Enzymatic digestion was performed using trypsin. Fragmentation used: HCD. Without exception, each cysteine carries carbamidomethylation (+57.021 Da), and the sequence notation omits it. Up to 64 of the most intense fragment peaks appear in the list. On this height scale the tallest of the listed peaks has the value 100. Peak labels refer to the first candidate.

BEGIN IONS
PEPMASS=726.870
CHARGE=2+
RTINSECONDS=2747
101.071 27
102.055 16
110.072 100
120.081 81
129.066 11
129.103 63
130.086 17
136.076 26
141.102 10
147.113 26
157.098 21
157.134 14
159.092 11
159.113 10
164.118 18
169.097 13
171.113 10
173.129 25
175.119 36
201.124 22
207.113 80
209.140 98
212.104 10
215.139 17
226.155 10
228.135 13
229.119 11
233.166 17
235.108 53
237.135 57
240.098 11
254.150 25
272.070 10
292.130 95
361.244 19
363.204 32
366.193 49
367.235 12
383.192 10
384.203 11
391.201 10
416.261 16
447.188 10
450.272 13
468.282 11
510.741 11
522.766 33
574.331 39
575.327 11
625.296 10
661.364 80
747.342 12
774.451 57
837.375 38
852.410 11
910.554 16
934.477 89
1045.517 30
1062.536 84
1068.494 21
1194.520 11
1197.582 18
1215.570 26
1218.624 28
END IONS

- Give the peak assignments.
  b3 292.130 | y9 934.477 | y10 1062.536 | imm F 120.081 | a2 207.113 | y7 661.364 | internal GV-28 129.103 | y8 774.451 | b2 235.108 | y6 574.331 | y1 175.119 | y10-18^2+ 522.766 | a4 363.204 | y10-17 1045.517 | y12 1218.624 | imm Q 101.071 | internal LS-28 173.129 | internal LS 201.124 | internal GV 157.098 | y4 416.261 | internal VQ 228.135 | internal GA 129.066 | b4 391.201

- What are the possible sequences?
  SFGVQCLSGTGALR - 0.99

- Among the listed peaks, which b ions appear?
  b2, b3 and b4.